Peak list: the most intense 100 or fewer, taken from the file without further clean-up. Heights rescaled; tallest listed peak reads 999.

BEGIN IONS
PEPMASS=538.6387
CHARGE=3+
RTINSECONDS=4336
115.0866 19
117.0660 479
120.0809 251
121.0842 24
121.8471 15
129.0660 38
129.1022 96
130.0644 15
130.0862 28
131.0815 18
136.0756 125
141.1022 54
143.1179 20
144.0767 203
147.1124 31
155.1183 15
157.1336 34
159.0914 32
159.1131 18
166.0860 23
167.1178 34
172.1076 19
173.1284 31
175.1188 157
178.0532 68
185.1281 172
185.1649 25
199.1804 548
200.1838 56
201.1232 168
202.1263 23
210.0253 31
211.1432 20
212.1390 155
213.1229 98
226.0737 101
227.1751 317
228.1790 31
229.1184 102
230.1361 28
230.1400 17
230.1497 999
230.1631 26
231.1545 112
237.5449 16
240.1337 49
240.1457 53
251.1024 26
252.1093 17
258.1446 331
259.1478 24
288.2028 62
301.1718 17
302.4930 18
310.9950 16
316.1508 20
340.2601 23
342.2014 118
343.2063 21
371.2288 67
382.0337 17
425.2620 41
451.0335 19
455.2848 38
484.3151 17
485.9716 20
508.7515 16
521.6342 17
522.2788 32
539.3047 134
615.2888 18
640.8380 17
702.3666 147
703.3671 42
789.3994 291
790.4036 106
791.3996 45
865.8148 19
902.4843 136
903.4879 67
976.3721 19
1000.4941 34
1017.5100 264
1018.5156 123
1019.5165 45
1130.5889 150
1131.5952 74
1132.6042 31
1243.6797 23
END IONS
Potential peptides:
#1 (cam)-SLILLDLSYNHLR: leaning
Neutral mass: 1612.894 Da
Annotation:
mz,ion
175.1188,y1
288.2028,y2
425.2620,y3
702.3666,y5
789.3994,y6
902.4843,y7
1017.5100,y8
1130.5889,y9
1243.6797,y10
258.1446,b2
371.2288,b3
484.3151,b4
522.2788,y4-NH3
240.1337,b2-H2O
117.0660,a1
230.1497,a2
173.1284,internal LS-CO
199.1804,internal LI-CO
201.1232,internal LS
227.1751,internal LI
229.1184,internal LD
251.1024,internal SY
252.1093,internal NH
316.1508,internal DLS
340.2601,internal LIL
342.2014,internal LLD
455.2848,internal ILLD
136.0756,immonium Y
200.1838,internal LI-CO iso1
202.1263,internal LS iso1
228.1790,internal LI iso1
231.1545,a2 iso1
259.1478,b2 iso1
343.2063,internal LLD iso1
703.3671,y5 iso1
790.4036,y6 iso1
791.3996,y6 iso2
903.4879,y7 iso1
1018.5156,y8 iso1
1019.5165,y8 iso2
1131.5952,y9 iso1
1132.6042,y9 iso2

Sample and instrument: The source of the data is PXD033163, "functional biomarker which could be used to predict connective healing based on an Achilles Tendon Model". The sample was taken from Homo sapiens. Sample conditions: material: Achilles tendon biopsy; clinical group: acute Achilles tendon rupture; method: C18 nanoLC, Q Exactive HF, data-dependent HCD. The digestion used trypsin. The fragmentation method was HCD.